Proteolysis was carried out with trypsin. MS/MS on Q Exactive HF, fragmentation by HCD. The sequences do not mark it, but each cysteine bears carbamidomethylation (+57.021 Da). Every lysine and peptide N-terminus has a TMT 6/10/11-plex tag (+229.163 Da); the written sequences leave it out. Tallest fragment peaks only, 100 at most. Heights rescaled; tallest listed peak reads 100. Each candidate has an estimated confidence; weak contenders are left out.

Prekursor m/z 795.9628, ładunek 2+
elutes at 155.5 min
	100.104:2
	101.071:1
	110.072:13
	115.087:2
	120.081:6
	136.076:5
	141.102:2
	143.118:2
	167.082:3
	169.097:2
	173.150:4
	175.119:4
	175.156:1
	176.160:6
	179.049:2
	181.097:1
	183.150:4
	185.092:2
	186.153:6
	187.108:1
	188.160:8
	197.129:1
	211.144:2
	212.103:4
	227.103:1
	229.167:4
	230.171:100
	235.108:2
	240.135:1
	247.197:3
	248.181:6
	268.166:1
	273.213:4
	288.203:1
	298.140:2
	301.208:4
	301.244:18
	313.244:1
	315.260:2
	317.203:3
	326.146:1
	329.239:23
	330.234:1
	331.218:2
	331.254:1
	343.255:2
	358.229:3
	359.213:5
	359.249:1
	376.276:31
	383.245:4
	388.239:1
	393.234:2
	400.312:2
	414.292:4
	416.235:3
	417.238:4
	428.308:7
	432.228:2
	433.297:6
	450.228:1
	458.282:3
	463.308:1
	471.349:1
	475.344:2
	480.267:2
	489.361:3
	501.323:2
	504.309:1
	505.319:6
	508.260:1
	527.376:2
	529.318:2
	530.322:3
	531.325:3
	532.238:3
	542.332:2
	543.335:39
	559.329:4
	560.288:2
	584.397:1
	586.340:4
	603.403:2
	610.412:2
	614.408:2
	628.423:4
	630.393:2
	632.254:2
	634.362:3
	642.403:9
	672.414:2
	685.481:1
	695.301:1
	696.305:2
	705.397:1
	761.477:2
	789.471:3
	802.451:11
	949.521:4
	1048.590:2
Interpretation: VVDVFPAEEK, 99%
Mods: only the fixed ones; Chemical formula: C68[13C]8H121N13[15N]2O21; Calculated monoisotopic mass: 1589.9071 Da; Precursor error: +2.5 ppm; Bonds covered: 9 of 9; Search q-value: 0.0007; Neutral mass: 1589.911 Da
Peak assignments: 120.081 F immonium; 230.171 whole tag; 298.140 int PAE; 301.244 a1; 329.239 b1; 359.249 y1-NH3; 376.276 y1; 400.312 a2; 428.308 b2; 505.319 y2; 543.335 b3; 614.408 a4; 634.362 y3; 642.403 b4; 705.397 y4; 761.477 a5; 789.471 b5; 802.451 y5; 949.521 y6; 1048.590 y7